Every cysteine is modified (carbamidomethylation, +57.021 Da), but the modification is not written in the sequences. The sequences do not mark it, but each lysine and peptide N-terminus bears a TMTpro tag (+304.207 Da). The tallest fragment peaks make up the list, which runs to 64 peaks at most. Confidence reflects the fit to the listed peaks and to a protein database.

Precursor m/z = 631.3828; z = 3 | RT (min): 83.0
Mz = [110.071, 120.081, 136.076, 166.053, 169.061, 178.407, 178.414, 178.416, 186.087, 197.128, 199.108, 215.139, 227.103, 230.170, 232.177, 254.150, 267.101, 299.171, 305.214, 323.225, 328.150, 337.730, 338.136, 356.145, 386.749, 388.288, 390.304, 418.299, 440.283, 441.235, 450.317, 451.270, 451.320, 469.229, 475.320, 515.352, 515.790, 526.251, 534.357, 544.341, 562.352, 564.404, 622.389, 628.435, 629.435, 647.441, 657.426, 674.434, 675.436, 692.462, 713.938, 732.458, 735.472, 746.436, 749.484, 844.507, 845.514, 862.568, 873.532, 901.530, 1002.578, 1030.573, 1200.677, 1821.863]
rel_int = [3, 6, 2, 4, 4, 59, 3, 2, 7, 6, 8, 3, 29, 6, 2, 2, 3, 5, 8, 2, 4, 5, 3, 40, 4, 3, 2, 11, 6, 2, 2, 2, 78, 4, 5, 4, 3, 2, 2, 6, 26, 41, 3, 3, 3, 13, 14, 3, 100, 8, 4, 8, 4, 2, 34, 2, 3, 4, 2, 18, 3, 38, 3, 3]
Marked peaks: b(4) (675.436), y(1) (451.320), y(2) (564.404), internal PEE (356.145), b(7) (1030.573), y(4) (749.484), internal PE (227.103), b(3) (562.352), b(6) (901.530), b(4)-H2O (657.426), a(4) (647.441), b(1) (418.299), y(4)-NH3 (732.458), tag ion (305.214), internal PE-CO (199.108), y(3) (692.462), internal GQ (186.087), b(3)-H2O (544.341), b(2) (475.320), internal IGQ (299.171), internal LPEE (469.229), y(5) (862.568), a(7) (1002.578), internal PEE-H2O (338.136), b(9) (1200.677), a(6) (873.532), a(3) (534.357), internal PEEIG (526.251), a(1) (390.304)
Best hit: LGSLPEEIGQLK [99%]
Elemental formula: C73[13C]14H148N16[15N]4O25 | Monoisotopic mass: 1891.1276 Da | Mass error: -0.5 ppm | Explained intensity: 75% | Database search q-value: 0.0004 | Protein: Leucine-rich repeat and calponin homology domain-containing protein 1 (LRCH1, Q9Y2L9) | Species: Homo sapiens | Measured neutral mass: 1891.127 Da

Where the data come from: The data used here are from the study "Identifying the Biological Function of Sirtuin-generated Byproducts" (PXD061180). Species sampled: Homo sapiens. Proteins were subjected to digestion with trypsin. Fragment spectra were generated by HCD and measured on Orbitrap Fusion Lumos.